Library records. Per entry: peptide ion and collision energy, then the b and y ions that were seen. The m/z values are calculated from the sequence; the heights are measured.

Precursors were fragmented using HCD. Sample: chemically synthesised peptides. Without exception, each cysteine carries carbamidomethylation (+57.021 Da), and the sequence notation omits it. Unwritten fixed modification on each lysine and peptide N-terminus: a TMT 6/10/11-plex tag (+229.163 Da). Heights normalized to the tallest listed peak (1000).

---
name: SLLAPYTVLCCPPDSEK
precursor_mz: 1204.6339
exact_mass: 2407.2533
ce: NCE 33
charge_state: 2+
peaks:
  317.202: 120  # b1
  376.276: 160  # y1
  430.286: 300  # b2
  505.318: 50  # y2
  543.370: 610  # b3
  592.350: 350  # y3
  614.407: 1000  # b4
  707.377: 20  # y4
  711.460: 20  # b5
  804.430: 70  # y5
  874.524: 80  # b6
  897.934: 30  # y13 2+
  901.483: 590  # y6
  933.452: 20  # y14 2+
  975.571: 100  # b7
  1061.513: 140  # y7
  1074.640: 90  # b8
  1187.724: 70  # b9
  1221.544: 120  # y8
  1334.628: 120  # y9
  1347.754: 30  # b10
  1433.697: 40  # y10
  1507.785: 40  # b11
  1534.744: 20  # y11
  1794.860: 90  # y13
  1816.917: 10  # b14
  1865.897: 20  # y14

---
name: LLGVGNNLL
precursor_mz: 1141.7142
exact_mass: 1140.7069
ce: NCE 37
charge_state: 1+
peaks:
  343.254: 970  # b1
  456.338: 520  # b2
  513.360: 1000  # b3
  612.428: 300  # b4
  669.450: 150  # b5
  783.493: 190  # b6
  897.536: 240  # b7
  1010.620: 30  # b8

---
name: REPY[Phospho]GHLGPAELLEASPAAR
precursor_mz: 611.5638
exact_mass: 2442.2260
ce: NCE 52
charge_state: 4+
peaks:
  175.119: 450  # y1
  193.639: 20  # b1 2+
  207.627: 70  # y4 2+
  246.156: 60  # y2
  251.143: 30  # y5 2+
  258.161: 40  # b2 2+
  306.687: 50  # b3 2+
  317.193: 110  # y3
  350.497: 70  # b6 3+
  386.271: 170  # b1
  407.199: 100  # b8 3+
  414.246: 260  # y4
  428.202: 110  # b4 2+
  439.550: 10  # b9 3+
  456.713: 130  # b5 2+
  501.278: 170  # y5
  515.314: 190  # b2
  525.242: 1000  # b6 2+
  572.315: 320  # y6
  581.784: 100  # b7 2+
  610.295: 380  # b8 2+
  611.296: 110  # y17 3+
  658.821: 40  # b9 2+
  694.340: 30  # b10 2+
  701.358: 210  # y7
  758.861: 20  # b11 2+
  814.442: 80  # y8
  855.396: 30  # b4
  912.418: 70  # b5
  1049.477: 50  # b6

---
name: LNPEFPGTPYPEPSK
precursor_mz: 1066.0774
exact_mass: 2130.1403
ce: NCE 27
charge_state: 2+
peaks:
  343.254: 250  # b1
  376.276: 130  # y1
  457.297: 680  # b2
  523.790: 10  # y7 2+
  554.350: 30  # b3
  560.361: 950  # y3
  651.351: 90  # y10 2+
  683.393: 420  # b4
  689.403: 20  # y4
  724.885: 100  # y11 2+
  786.456: 710  # y5
  830.461: 1000  # b5
  837.932: 180  # y13 2+
  894.954: 110  # y14 2+
  927.514: 40  # b6
  949.519: 40  # y6
  984.535: 60  # b7
  1046.572: 660  # y7
  1085.583: 450  # b8
  1147.620: 60  # y8
  1204.641: 50  # y9
  1301.694: 630  # y10
  1345.699: 200  # b10
  1448.762: 110  # y11
  1571.794: 170  # b12
  1674.858: 120  # y13
  1755.879: 10  # b14
  1788.901: 30  # y14

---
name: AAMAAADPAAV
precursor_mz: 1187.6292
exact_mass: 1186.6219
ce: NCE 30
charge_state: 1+
peaks:
  301.207: 90  # b1
  357.213: 50  # y4
  372.244: 160  # b2
  503.285: 220  # b3
  574.322: 280  # b4
  645.359: 310  # b5
  716.396: 200  # b6
  831.423: 1000  # b7
  928.476: 20  # b8
  999.513: 70  # b9
  1070.550: 50  # b10

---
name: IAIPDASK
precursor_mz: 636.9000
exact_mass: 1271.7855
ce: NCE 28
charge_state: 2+
peaks:
  343.254: 290  # b1
  376.276: 40  # y1
  414.291: 360  # b2
  463.308: 50  # y2
  527.375: 930  # b3
  534.345: 410  # y3
  649.372: 20  # y4
  739.455: 290  # b5
  746.425: 1000  # y5
  859.509: 100  # y6
  897.524: 20  # b7
  930.546: 230  # y7

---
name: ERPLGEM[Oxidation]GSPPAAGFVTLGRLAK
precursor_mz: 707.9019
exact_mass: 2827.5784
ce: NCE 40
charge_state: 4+
peaks:
  258.161: 30  # b2 2+
  358.753: 10  # y4 2+
  359.213: 70  # b1
  363.229: 10  # b4 2+
  376.276: 240  # y1
  387.263: 20  # y5 2+
  391.740: 40  # b5 2+
  443.805: 40  # y6 2+
  447.313: 170  # y2
  456.261: 190  # b6 2+
  494.329: 50  # y7 2+
  510.650: 80  # y13 3+
  515.314: 70  # b2
  529.779: 30  # b7 2+
  543.001: 250  # y14 3+
  543.863: 60  # y8 2+
  558.289: 60  # b8 2+
  560.397: 170  # y3
  601.805: 160  # b9 2+
  617.398: 60  # y9 2+
  645.908: 190  # y10 2+
  650.332: 20  # b10 2+
  681.427: 320  # y11 2+
  716.945: 330  # y12 2+
  734.377: 80  # b12 2+
  765.472: 1000  # y13 2+
  769.895: 50  # b13 2+
  773.519: 40  # y5
  798.406: 170  # b14 2+
  813.998: 570  # y14 2+
  857.514: 60  # y15 2+
  886.025: 100  # y16 2+
  911.515: 70  # b6
  987.651: 90  # y7
  1052.575: 40  # y19 2+
  1086.720: 50  # y8
  1202.604: 80  # b9
  1227.162: 40  # b22 2+
  1233.788: 20  # y9
  1290.810: 50  # y10
  1361.847: 40  # y11
  1432.884: 20  # y12
  1529.937: 30  # y13